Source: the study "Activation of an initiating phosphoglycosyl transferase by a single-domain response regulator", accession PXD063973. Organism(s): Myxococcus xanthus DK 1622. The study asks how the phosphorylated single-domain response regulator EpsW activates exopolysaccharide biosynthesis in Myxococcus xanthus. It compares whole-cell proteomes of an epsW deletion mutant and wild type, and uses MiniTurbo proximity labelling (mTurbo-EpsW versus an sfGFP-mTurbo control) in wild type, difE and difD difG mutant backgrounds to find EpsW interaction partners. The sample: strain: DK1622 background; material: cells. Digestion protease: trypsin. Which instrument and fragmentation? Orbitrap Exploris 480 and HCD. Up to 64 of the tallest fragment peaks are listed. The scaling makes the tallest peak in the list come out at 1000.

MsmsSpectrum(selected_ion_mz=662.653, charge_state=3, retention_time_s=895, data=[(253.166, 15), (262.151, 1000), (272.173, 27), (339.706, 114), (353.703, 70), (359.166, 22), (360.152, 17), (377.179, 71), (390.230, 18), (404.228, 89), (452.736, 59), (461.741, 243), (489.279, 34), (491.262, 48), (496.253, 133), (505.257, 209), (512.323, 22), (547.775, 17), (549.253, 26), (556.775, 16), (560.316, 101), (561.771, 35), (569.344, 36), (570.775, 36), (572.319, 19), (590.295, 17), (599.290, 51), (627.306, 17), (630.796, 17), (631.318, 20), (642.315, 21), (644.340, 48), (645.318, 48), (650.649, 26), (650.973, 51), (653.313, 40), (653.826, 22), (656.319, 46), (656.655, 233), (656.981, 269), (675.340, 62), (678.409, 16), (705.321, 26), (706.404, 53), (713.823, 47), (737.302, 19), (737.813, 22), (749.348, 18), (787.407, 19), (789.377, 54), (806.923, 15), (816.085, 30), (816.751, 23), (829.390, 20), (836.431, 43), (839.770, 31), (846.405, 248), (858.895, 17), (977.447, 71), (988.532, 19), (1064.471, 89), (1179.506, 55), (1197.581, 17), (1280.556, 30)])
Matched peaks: y4 (489.279) | y5 +A (560.316) | y6 +D (675.340) | y7 +N (789.377) | y8 +G (846.405) | y9 +M (977.447) | y10 +S (1064.471) | y11 +D (1179.506) | y12 +T (1280.556) | y14²⁺ +GH (737.813) | y16²⁺ +IE (858.895) | b4 (512.323) | b5 +G (569.344) | b6 +H (706.404) | b6²⁺ (353.703) | b7²⁺ +T (404.228) | b8²⁺ +D (461.741) | b9²⁺ +S (505.257) | b10²⁺ +M (570.775) | b11 +G (1197.581) | b11²⁺ (599.290) | b12²⁺ +N (656.319) | b13²⁺ +D (713.823) | b14²⁺ +A (749.348) | y8-NH3 (829.390) | b2-NH3 (253.166) | b8-H2O²⁺ (452.736) | b9-H2O²⁺ (496.253) | b10-H2O²⁺ (561.771) | b13-NH3²⁺ (705.321) | a6 (678.409) | p-H2O³⁺ (656.655) | p-NH3³⁺ (656.981)
Putative peptide: IRIEGHTDSMGNDASNLR (99%)
Chemical formula: C79H132N28O30S; Share of listed intensity explained: 57%; Bonds covered: 12 of 17; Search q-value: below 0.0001; From protein: OmpA domain protein (MXAN_5194, Q1D1X6); Organism: Myxococcus xanthus; Order not fixed by the main ion series: I1-R2, I3-E4, S15-R18